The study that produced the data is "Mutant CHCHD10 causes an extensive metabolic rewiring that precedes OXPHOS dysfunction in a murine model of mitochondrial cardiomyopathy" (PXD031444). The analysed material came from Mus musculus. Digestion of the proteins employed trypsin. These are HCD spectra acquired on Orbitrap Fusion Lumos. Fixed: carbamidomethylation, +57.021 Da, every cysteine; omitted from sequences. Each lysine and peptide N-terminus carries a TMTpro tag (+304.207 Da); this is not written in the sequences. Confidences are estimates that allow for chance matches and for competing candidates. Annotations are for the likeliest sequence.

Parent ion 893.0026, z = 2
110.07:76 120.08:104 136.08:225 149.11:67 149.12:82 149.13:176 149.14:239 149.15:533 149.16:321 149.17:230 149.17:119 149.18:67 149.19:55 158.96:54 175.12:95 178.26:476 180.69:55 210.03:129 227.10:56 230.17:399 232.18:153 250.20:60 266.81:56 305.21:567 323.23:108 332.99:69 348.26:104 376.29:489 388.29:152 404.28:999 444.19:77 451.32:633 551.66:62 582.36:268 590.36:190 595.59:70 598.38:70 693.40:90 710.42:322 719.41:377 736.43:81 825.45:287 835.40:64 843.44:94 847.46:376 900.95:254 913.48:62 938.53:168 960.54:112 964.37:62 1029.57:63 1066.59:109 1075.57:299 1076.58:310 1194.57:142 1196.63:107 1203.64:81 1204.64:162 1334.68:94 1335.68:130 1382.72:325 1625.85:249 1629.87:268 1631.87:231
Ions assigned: 451.32 [y1 +K] | 582.36 [y2 +M] | 710.42 [y3 +Q] | 825.45 [y4 +D] | 938.53 [y5 +I] | 1066.59 [y6 +Q] | 404.28 [b1 +V] | 590.36 [b2 +W] | 719.41 [b3 +E] | 847.46 [b4 +Q] | 960.54 [b5 +I] | 1075.57 [b6 +D] | 1203.64 [b7 +Q] | 1334.68 [b8 +M] | 693.40 [y3-NH3] | 376.29 [a1] | 444.19 [int. WEQ] | 305.21 [tag ion] | 1076.58 [b6 13C] | 1335.68 [b8 13C]
Suggested sequence: VWEQIDQMK
Assignment confidence: 0.99
Modified residues: only the fixed ones
Precursor error: +6.6 ppm
Matched intensity: 47%
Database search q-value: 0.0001
Protein match: Cytoplasmic dynein 1 heavy chain 1 (Dync1h1, Q9JHU4)
Protein's organism: Mus musculus
Observed mass: 1783.991 Da
Residues whose order the peaks leave open: none